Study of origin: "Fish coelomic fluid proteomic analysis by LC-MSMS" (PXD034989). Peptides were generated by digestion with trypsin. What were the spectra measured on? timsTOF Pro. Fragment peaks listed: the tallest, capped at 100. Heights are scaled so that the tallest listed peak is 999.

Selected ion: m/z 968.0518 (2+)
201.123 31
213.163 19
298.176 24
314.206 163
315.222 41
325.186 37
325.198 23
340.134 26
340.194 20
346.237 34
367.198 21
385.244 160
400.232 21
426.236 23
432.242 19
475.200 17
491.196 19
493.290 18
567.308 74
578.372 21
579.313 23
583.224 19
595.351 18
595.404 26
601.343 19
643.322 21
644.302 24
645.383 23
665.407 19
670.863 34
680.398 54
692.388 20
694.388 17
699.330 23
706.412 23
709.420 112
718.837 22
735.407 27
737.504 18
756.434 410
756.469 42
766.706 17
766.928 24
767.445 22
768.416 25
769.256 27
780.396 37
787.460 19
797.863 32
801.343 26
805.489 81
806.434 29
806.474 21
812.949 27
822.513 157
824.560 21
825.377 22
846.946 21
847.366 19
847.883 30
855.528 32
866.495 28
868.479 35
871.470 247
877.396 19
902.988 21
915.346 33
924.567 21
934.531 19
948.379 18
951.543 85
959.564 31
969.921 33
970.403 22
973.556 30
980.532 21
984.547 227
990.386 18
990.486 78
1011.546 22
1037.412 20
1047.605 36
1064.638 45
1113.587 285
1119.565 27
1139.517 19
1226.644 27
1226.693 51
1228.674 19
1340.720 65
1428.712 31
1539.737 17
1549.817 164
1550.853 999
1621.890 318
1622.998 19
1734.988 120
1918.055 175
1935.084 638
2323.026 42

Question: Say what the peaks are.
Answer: {"y7": 756.43, "y8": 871.47, "y9": 984.55, "y10": 1113.59, "y11": 1226.69, "y12": 1340.72, "y12^2": 670.86, "y14": 1550.85, "y15": 1621.89, "y16": 1734.99, "b2": 201.12, "b3": 314.21, "b4": 385.24, "b7": 709.42, "b8": 822.51, "b9": 951.54, "b10": 1064.64, "y14-18^2": 766.93, "b7-17": 692.39, "b8-17": 805.49, "b9-17": 934.53, "b10-17": 1047.61, "precursor": 1935.08, "int(PLN)": 325.19, "int(PLNLEI)": 680.40}

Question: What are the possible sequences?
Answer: SLLAPLNLEIDPNISAVR
Probability correct: 99%
Other contenders: nothing close

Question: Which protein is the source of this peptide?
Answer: Keratin 8 (LOC116040792, A0A8C9ZYW2, Sander lucioperca), residues 160 to 177.

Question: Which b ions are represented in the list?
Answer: b2, b3, b4, b7, b8, b9 and b10.

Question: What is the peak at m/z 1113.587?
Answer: Peak m/z 1113.587 -> y10: the last 10 residues (EIDPNISAVR), charge 1+.